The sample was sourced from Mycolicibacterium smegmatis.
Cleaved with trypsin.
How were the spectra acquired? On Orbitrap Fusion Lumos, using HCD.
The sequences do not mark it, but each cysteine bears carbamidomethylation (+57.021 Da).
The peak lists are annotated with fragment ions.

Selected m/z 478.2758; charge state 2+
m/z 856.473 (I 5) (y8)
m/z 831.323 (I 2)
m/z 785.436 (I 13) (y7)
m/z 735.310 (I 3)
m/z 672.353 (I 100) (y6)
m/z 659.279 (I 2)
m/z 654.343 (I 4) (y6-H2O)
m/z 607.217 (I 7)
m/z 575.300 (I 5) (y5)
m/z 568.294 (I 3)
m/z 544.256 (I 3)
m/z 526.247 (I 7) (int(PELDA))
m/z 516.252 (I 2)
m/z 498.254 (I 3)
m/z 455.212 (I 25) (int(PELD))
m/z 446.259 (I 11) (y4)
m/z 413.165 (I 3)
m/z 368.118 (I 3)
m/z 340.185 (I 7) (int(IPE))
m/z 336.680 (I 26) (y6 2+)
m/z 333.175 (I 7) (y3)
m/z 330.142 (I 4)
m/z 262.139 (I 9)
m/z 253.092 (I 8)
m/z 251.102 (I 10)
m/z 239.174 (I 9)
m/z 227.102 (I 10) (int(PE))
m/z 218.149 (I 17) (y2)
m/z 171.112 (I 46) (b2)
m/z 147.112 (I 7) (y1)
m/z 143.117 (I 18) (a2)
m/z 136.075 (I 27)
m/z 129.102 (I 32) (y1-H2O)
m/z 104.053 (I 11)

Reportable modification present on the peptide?
No.

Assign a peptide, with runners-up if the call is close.
VAIPELDAK, probability 99%

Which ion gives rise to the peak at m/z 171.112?
The peak at m/z 171.112 is b2: the first 2 residues (VA), charge 1+.

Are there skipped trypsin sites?
None present.